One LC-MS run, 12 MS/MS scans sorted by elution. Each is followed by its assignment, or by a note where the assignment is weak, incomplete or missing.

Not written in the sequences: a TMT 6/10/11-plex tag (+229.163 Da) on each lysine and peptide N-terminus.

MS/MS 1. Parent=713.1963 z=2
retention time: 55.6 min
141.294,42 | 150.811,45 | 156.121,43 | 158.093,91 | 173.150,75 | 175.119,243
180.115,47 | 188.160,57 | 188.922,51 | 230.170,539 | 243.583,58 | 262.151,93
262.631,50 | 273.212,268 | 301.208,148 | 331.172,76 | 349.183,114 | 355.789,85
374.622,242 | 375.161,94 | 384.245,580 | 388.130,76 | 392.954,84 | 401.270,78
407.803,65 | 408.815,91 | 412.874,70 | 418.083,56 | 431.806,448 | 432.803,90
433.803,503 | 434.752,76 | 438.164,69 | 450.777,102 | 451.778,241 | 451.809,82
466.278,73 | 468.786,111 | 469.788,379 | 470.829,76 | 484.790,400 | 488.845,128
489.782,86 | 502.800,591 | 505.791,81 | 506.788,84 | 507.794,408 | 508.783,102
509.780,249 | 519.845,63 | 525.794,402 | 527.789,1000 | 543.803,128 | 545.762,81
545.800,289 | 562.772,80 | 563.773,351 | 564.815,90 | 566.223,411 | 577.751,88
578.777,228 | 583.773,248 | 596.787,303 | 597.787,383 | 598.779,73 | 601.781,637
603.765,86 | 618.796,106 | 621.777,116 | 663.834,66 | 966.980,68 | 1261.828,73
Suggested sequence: unknown

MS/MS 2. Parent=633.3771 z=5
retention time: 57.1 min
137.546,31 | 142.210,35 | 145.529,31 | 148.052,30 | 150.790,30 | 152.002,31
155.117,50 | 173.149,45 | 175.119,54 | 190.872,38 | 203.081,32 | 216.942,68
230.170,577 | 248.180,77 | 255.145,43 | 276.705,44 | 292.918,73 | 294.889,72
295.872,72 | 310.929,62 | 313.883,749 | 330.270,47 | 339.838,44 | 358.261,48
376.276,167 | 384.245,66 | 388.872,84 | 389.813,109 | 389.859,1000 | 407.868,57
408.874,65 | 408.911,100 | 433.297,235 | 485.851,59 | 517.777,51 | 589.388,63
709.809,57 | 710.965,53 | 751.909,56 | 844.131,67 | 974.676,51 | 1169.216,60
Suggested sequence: unidentified

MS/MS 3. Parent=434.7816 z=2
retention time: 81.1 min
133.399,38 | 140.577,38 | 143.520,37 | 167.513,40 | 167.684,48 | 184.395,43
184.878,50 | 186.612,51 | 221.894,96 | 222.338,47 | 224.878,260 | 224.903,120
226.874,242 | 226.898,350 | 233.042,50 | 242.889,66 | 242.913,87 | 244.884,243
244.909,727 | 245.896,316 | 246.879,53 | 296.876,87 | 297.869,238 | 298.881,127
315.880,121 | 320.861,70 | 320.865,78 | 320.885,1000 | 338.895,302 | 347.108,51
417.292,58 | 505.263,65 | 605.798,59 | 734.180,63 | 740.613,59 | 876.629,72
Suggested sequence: unknown

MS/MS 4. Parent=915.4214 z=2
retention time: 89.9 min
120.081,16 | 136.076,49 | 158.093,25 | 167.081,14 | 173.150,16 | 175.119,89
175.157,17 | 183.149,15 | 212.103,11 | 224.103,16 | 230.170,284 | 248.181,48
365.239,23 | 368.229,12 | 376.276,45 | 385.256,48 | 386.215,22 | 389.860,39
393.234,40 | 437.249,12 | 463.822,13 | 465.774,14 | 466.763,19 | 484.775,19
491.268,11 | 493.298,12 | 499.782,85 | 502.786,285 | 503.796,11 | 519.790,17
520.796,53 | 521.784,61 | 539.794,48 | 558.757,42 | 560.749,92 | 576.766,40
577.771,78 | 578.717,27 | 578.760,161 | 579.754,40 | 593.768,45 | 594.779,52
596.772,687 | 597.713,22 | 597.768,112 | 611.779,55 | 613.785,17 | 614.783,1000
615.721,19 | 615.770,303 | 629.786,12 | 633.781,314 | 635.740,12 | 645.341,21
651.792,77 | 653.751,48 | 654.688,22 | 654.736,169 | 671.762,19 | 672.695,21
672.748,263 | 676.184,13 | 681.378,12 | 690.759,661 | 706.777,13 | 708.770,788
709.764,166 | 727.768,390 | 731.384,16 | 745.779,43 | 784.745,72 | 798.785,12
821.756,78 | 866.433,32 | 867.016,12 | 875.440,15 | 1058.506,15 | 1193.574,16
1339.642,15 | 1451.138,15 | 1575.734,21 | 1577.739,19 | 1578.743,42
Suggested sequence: YQSTYEGYGS(ph)PIR
ID confidence: 85%
Runners-up: none close
Modified residues: phosphorylation on S10
Chemical formula: C76[13C]4H118N18[15N]O28P
Theoretical neutral mass: 1828.8236 Da
Fragment matches:
ion	m/z
y1	175.119
y3	385.256
b1	393.234
b7	1058.506
y1-NH3	158.093
y3-NH3	368.229
y7-H3PO4	731.384
y12-H3PO4	1339.642
a1	365.239
a2	493.298
precursor-H3PO4 2+	866.433
imm(Y)	136.076
tag ion	230.170

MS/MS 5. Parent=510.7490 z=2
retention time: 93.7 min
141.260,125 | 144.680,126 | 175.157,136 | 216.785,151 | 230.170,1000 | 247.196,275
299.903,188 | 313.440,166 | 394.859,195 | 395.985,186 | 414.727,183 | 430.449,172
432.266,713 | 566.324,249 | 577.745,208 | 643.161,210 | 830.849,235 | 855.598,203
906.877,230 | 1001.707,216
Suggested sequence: no peptide assigned

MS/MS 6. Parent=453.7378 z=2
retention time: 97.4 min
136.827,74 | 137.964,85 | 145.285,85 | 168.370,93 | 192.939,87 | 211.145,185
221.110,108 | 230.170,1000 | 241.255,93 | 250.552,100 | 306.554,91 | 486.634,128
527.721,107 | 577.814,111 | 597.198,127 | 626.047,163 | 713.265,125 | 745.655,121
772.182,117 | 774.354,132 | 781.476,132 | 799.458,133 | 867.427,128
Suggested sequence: no confident match

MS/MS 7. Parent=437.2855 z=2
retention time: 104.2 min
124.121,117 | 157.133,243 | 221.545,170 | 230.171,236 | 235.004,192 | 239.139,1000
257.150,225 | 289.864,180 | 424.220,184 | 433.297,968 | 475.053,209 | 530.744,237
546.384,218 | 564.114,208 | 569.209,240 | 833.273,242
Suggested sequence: unidentified

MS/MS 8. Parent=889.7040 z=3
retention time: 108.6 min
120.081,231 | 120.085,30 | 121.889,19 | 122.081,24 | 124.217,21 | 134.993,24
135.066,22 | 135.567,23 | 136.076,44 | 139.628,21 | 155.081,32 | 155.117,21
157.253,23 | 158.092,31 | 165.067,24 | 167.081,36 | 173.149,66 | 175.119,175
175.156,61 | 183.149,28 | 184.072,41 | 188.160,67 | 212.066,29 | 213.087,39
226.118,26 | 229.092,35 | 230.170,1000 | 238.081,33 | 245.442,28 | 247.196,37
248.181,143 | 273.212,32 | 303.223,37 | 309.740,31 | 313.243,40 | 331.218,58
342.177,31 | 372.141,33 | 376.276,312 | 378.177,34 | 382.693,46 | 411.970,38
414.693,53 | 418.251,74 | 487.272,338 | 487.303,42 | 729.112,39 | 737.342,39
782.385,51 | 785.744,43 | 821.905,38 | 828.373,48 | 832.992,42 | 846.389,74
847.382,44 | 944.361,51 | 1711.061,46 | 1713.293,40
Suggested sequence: no confident match

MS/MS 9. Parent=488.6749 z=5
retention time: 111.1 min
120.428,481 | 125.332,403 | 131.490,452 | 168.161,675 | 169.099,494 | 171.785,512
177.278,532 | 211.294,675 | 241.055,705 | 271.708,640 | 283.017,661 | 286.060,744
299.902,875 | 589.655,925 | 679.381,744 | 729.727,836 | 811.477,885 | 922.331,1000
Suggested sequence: no confident match

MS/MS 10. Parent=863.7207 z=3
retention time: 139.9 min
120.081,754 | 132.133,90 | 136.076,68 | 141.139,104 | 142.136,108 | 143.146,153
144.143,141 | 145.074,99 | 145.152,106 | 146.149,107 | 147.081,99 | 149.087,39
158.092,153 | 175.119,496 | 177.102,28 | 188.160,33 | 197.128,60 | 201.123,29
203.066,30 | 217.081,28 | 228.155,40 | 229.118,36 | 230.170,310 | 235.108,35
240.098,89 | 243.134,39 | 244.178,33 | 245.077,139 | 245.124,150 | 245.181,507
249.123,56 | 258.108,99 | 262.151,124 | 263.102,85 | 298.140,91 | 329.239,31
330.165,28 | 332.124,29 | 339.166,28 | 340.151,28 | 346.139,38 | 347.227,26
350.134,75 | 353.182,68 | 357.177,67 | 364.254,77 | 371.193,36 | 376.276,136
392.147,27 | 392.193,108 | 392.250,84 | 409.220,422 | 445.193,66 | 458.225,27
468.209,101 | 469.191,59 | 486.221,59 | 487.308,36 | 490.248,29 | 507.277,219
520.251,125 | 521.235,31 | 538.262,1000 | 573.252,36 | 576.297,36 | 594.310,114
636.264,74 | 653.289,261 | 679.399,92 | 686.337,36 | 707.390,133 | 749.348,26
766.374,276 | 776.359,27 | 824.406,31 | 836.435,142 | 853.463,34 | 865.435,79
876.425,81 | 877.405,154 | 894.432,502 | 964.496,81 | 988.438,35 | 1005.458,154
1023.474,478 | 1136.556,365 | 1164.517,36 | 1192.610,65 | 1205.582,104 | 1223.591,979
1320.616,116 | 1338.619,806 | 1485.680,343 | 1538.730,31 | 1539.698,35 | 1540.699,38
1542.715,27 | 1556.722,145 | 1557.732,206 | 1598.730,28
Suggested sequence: no peptide assigned

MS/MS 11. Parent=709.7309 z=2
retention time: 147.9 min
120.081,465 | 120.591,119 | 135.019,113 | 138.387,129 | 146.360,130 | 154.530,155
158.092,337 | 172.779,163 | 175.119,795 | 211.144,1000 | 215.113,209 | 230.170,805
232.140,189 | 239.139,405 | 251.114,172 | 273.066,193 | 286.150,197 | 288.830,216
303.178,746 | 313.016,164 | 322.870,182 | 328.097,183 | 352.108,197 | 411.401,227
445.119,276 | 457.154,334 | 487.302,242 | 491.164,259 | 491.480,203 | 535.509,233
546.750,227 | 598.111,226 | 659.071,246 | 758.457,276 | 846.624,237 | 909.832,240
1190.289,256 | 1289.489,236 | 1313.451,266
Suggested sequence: no confident match

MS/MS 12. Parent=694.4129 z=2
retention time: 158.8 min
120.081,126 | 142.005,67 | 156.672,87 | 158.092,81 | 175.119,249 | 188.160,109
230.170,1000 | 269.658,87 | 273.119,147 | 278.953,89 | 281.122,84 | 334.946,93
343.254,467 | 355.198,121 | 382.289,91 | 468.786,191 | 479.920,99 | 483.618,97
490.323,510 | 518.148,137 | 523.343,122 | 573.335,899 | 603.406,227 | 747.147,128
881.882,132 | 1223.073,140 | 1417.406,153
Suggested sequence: IFLPDGLLDR
ID confidence: 85%
Runners-up: none close
Modified residues: only the fixed ones
Chemical formula: C62[13C]4H107N14[15N]O17
Theoretical neutral mass: 1386.8074 Da
Fragment matches:
ion	m/z
y1	175.119
y5	573.335
b1	343.254
b2	490.323
b3	603.406
y1-NH3	158.092
y2-NH3	273.119
imm(F)	120.081
tag ion	230.170

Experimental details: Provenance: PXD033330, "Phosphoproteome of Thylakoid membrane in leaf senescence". Taxon: Arabidopsis thaliana. Sample conditions: material: leaf thylakoid membrane; extract: phosphopeptides (Fe3+-NTA IMAC enrichment); fraction: 03. Proteolysis was carried out with trypsin. The measurements were made on Q Exactive.